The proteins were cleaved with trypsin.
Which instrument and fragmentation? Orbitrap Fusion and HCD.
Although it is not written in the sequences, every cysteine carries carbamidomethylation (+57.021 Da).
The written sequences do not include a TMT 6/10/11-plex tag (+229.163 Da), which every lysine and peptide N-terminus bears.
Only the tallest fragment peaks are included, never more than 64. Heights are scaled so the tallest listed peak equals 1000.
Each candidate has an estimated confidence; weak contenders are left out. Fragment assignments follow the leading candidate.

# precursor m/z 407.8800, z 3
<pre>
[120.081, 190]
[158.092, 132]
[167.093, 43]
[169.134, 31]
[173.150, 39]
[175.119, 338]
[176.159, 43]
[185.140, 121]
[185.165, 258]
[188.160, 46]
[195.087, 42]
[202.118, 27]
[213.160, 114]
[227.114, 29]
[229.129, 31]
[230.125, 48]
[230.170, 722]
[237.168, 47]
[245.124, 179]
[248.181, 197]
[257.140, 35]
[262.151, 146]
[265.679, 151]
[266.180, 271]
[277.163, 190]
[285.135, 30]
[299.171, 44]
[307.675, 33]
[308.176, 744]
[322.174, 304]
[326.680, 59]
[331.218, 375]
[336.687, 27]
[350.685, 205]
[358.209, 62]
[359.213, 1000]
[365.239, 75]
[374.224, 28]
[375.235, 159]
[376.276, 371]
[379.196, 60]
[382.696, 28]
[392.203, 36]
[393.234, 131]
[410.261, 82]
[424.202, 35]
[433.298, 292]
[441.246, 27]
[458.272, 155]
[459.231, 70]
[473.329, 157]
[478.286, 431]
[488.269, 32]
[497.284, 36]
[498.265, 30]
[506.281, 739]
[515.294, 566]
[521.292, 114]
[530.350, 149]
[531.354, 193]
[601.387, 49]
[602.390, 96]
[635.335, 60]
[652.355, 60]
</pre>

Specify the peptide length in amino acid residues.
It has 8 residues.

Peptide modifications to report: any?
Yes, the peptide bears oxidation on M5.

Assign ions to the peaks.
120.08 (imm. F) | 158.09 (y1-NH3) | 167.09 (int HG-CO) | 175.12 (y1) | 195.09 (int HG) | 230.17 (intact tag) | 245.12 (y2-NH3) | 257.14 (int FH-CO) | 262.15 (y2) | 285.14 (int FH) | 322.17 (b3²⁺) | 331.22 (a1) | 350.69 (b4²⁺) | 358.21 (y3-NH3) | 359.21 (b1) | 375.24 (y3) | 424.20 (b5²⁺) | 458.27 (y4-CH4SO) | 478.29 (a2) | 488.27 (b2-H2O) | 506.28 (b2) | 515.29 (y5-CH4SO) | 652.36 (y6-CH4SO)

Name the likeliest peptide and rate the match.
1. EFHGM[+15.9949]ISR, firm, 99%

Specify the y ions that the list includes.
y1, y2 and y3.